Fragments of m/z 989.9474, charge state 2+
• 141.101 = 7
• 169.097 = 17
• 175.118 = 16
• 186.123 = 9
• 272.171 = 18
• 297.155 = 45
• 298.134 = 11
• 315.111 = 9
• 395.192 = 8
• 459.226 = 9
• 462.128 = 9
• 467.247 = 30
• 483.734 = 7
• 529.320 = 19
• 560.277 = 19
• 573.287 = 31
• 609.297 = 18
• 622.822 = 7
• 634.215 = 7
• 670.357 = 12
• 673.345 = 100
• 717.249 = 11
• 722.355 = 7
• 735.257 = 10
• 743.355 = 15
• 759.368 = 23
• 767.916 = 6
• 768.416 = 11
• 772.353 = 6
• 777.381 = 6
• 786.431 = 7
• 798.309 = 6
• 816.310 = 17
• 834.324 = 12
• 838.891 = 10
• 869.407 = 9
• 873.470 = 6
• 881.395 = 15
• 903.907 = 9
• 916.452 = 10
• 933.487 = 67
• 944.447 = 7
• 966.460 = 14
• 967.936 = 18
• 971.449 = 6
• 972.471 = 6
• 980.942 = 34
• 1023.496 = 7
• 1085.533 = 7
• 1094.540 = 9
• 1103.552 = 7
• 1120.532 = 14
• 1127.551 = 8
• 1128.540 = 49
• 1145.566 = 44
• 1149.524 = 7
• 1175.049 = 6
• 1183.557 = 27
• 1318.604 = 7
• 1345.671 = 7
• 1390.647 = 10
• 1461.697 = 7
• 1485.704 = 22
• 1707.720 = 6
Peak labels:
| m/z | ion |
|---|---|
| 175.118 | y1 +R |
| 272.171 | y2 +P |
| 529.320 | y4 +TR |
| 933.487 | y7 +FQE |
| 1145.566 | y9 +PD |
| 573.287 | y9²⁺ |
| 622.822 | y10²⁺ +V |
| 1345.671 | y11 +T |
| 673.345 | y11²⁺ |
| 759.368 | y13²⁺ +GD |
| 903.907 | y15²⁺ +C[Carbamidomethyl]E |
| 634.215 | b6 |
| 735.257 | b7 +T |
| 834.324 | b8 +V |
| 1707.720 | b15 |
| 768.416 | y6-H2O |
| 916.452 | y7-NH3 |
| 1127.551 | y9-H2O |
| 1128.540 | y9-NH3 |
| 315.111 | b3-H2O |
| 717.249 | b7-H2O |
| 816.310 | b8-H2O |
| 980.942 | prec-H2O²⁺ |
| 462.128 | int. C[Carbamidomethyl]EGD |
Shortlist:
1. ATC[Carbamidomethyl]EGDTVPDFQETRPR (0.99)
PTMs: carbamidomethylation on C3
Chemical formula: C81H127N25O31S
Precursor mass error: -2.4 ppm
Intensity explained: 53%
Backbone bonds with an ion: 9 of 16
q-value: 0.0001
Species: Mus musculus
Observed mass: 1977.880 Da
Residues whose order the peaks leave open: A1-T2, C3-E4, G5-D6, P9-D10, F11-E13, T14-R15

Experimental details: Organism: Mus musculus. Experimental condition: genotype: wild type. Proteolysis: trypsin. Setup: Q Exactive Plus, HCD.